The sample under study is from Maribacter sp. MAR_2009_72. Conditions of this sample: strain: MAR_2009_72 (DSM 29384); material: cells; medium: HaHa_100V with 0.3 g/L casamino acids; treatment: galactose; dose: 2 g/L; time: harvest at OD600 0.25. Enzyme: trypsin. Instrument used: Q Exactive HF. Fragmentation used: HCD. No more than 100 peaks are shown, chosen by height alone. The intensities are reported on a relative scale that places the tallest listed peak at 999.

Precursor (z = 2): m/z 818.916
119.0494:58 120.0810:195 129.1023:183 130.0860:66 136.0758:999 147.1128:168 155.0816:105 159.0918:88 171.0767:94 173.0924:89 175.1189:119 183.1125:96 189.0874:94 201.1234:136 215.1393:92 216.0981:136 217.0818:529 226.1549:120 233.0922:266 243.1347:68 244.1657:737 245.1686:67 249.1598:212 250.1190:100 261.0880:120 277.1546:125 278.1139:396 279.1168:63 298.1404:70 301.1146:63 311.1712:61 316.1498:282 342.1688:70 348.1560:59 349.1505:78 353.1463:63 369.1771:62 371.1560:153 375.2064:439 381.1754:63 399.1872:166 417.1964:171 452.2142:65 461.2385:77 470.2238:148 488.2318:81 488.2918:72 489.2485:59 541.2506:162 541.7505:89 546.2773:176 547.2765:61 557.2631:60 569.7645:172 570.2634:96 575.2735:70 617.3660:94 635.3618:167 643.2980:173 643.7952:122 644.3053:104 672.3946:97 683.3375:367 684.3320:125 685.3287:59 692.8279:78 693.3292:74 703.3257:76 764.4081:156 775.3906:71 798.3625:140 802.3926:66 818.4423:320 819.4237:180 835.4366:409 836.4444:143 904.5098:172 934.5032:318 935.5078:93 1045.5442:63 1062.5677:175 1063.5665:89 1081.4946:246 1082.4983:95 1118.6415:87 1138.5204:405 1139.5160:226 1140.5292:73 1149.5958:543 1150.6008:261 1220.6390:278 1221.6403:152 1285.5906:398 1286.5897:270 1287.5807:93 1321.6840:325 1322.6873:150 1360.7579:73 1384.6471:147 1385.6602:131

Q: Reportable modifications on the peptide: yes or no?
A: No, there is none to report.

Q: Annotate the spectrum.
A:
ion	m/z
y1	147.1128
y2	244.1657
y3	375.2064
y4	488.2918
y5	635.3618
y6	764.4081
y7	835.4366
y8	934.5032
y9	1062.5677
y10	1149.5958
y11	1220.6390
y12	1321.6840
b2	217.0818
b3	316.1498
b4	417.1964
b5	488.2318
b6	575.2735
b7	703.3257
b8	802.3926
y1-H2O	129.1023
y1-NH3	130.0860
y2-H2O	226.1549
y9-NH3	1045.5442
b3-H2O	298.1404
b4-H2O	399.1872
b5-H2O	470.2238
b6-H2O	557.2631
a2	189.0874
internal-TA-H2O	155.0816
internal-TA	173.0924
internal-VT-H2O	183.1125
internal-VT	201.1234
internal-SQ	216.0981
internal-AEF	348.1560
internal-AEFI	461.2385
immonium F	120.0810
y2 M+1	245.1686
y7 M+1	836.4444
y8 M+1	935.5078
y9 M+1	1063.5665
y10 M+1	1150.6008
y11 M+1	1221.6403
y12 M+1	1322.6873

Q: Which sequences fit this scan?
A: {"TDVTASQVAEFIMPK": "99%"}

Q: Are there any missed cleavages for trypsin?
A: It has none.

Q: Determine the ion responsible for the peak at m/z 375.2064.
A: The ion y3 accounts for m/z 375.2064: the last 3 residues (MPK), charge 1+.

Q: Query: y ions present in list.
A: y1, y2, y3, y4, y5, y6, y7, y8, y9, y10, y11 and y12.

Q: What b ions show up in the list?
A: b2, b3, b4, b5, b6, b7 and b8.